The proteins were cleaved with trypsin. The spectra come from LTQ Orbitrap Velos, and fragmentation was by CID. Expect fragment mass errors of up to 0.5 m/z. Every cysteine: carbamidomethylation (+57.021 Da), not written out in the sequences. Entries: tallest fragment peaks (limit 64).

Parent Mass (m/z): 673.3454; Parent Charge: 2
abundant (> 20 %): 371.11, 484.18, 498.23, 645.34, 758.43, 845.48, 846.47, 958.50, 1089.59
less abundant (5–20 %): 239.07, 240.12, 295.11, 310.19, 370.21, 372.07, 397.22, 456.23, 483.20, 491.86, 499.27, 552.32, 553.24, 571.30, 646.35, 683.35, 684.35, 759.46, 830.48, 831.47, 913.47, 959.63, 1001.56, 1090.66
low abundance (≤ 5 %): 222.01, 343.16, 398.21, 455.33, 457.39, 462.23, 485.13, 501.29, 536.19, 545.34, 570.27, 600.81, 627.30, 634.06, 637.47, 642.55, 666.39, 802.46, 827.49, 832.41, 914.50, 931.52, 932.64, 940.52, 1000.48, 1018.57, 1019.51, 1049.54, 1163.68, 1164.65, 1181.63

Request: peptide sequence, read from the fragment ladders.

At charge 2+, a precursor m/z of 673.3454 gives a neutral mass of 1344.676 Da.

y fragments, read from the C-terminus, starting with one water and one proton (19.018):
y2 310.19: +291.17 = perhaps C(+57.02) + M, or K/Q + Y (order unknown)
y3 397.22: +87.03 = S
y4 498.23: +101.01 = T
y5 645.34: +147.11 = F
y6 758.43: +113.09 = L/I
y7 845.48: +87.05 = S
y8 958.50: +113.02 = L/I
y9 1089.59: +131.09 = M
MH+ - last y ion: 256.09 = a mass that would fit K/Q + K/Q

Combined: <256.09>MLSLFTS<291.17>. These steps give only the mass of each gap. Read L as L or I.

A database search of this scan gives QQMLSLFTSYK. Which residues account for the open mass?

- QQ: calculated 256.117, observed 256.09
- YK: calculated 291.158, observed 291.17
The whole peptide comes to 1344.675 Da, against 1344.676 measured.

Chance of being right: 99%
Fragment matches: 310.19 is y2, 397.22 is y3, 498.23 is y4, 645.34 is y5, 758.43 is y6, 845.48 is y7, 958.50 is y8, 1089.59 is y9, 545.34 is y9 2+, 501.29 is b4, 627.30 is y5-H2O, 827.49 is y7-H2O, 940.52 is y8-H2O, 239.07 is b2-H2O, 240.12 is b2-NH3, 370.21 is b3-H2O, 371.11 is b3-NH3, 483.20 is b4-H2O, 484.18 is b4-NH3, 570.27 is b5-H2O, 571.30 is b5-NH3, 683.35 is b6-H2O, 830.48 is b7-H2O, 931.52 is b8-H2O, 1018.57 is b9-H2O, 1181.63 is b10-H2O, 372.07 is b3-NH3 iso1, 398.21 is y3 iso1, 485.13 is b4-NH3 iso1, 499.27 is y4 iso1, 646.35 is y5 iso1, 759.46 is y6 iso1, 846.47 is y7 iso1, 959.63 is y8 iso1, 1090.66 is y9 iso1